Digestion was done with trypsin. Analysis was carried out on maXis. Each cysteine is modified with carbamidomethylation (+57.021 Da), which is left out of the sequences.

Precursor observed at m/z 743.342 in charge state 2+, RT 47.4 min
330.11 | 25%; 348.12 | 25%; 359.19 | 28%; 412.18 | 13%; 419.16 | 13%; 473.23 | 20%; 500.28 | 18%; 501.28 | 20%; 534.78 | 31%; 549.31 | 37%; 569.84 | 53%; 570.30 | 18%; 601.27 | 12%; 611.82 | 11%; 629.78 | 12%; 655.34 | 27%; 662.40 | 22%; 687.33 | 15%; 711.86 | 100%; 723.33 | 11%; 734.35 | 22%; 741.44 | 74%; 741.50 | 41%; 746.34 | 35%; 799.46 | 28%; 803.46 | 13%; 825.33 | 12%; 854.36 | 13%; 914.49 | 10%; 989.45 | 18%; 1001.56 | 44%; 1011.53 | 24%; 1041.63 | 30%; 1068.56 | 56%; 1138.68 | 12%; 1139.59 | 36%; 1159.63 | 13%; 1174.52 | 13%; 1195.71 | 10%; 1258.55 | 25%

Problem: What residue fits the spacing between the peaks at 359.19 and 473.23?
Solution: Peak-to-peak difference 114.04; matches asparagine (N), residue mass 114.04.

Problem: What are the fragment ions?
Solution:
359.19 → y3 +PDK
473.23 → y4 +N
746.34 → y6 +SW
989.45 → y8 +GW
601.27 → y10 2+ +PD
1258.55 → y11 +G
629.78 → y11 2+

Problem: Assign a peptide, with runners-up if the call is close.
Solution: {"INGPDGWSWNPDK": "99%"}

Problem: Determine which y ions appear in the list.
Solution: y3, y4, y6, y8, y10 and y11.

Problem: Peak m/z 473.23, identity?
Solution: Ion y4 is the peak at m/z 473.23: the last 4 residues (NPDK), charge 1+.

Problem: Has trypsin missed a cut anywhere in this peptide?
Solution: There are none.